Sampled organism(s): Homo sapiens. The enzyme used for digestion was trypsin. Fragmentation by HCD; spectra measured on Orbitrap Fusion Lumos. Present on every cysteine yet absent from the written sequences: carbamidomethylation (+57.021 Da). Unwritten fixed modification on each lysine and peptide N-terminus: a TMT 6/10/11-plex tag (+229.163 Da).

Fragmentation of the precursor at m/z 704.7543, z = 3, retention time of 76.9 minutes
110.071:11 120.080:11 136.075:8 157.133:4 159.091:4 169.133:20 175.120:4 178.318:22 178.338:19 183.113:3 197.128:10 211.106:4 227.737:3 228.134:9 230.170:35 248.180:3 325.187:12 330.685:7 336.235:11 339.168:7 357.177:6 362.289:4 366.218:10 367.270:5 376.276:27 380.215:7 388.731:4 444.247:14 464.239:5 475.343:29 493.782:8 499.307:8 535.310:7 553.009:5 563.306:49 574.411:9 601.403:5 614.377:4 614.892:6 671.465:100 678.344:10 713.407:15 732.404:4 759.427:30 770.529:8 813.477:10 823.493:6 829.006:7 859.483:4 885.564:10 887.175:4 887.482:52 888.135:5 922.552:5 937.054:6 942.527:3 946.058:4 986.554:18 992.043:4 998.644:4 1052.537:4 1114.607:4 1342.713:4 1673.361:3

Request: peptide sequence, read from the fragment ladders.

The precursor's neutral mass is 2111.241 Da, given m/z 704.7543 and charge 3+.

y series from the C-terminal end, starting value H2O + H+ (19.018):
y1 376.276: +357.258 = K(+229.16)
y2 475.343: +99.067 = V
y3 574.411: +99.068 = V
y4 671.465: +97.054 = P
y5 770.529: +99.064 = V
y6 885.564: +115.035 = D
y7 998.644: +113.080 = L/I
Going from the last y ion to the whole peptide (MH+): 1113.60 = an unresolved gap

b ladder from the N-terminus, baseline proton = 1.007:
b2 464.239: +463.232 = possibly M(+15.99) + S, after taking off the terminal +229.16
b3 563.306: +99.067 = V
b5 759.427: +196.121 = possibly P + V
b6 887.482: +128.055 = Q
b7 986.554: +99.072 = V
b8 1114.607: +128.053 = Q
b10 1342.713: +228.106 = possibly D + L/I, or E + V, or M + P

Reading, N- to C-terminus: [463.232]V[196.121]QVQLDVPVVK (unresolved stretches are given as masses). L stands for leucine or isoleucine, which have the same mass.

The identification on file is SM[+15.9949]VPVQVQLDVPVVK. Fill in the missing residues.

Gap 463.232 -> [+229.1629]-SM[+15.9949] (463.230)
Gap 196.121 -> PV (196.121)
The peptide's calculated mass is 2111.243 Da.

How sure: 99%
Fragment assignments: 169.133 [internal VP-CO]; 197.128 [internal VP]; 228.134 [internal VQ]; 230.170 [cleaved tag]; 325.187 [internal PVQ]; 336.235 [y4²⁺]; 357.177 [internal QLD]; 376.276 [y1]; 464.239 [b2]; 475.343 [y2]; 499.307 [b3-CH4SO]; 535.310 [a3]; 563.306 [b3]; 574.411 [y3]; 671.465 [y4]; 759.427 [b5]; 770.529 [y5]; 885.564 [y6]; 887.482 [b6]; 922.552 [b7-CH4SO]; 986.554 [b7]; 998.644 [y7]; 1114.607 [b8]; 1342.713 [b10]